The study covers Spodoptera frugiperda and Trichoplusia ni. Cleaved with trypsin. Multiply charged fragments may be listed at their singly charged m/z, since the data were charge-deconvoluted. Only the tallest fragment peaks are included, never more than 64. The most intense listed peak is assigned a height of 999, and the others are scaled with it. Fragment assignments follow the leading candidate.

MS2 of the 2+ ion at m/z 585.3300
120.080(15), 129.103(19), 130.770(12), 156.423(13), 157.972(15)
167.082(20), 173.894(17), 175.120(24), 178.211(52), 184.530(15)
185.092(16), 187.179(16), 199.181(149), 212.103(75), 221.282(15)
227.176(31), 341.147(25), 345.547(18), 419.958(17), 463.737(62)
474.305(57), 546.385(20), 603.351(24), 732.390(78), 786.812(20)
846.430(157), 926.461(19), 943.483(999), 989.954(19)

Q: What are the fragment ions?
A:
175.120  y(1)
474.305  y(4)
603.351  y(5)
732.390  y(6)
846.430  y(7)
943.483  y(8)
227.176  b(2)
926.461  y(8)-17
463.737  y(8)-17^2
199.181  a(2)
212.103  PN internal
341.147  PNE internal

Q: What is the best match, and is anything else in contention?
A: IIPNEESVIR
ID confidence: 99%

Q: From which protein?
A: Uncharacterized protein LOC113499910 (LOC113499910, A0A7E5W7W3, Trichoplusia ni), residues 69 to 78.

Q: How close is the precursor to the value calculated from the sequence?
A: The calculated m/z is 585.3299, so the error is +0.2 ppm.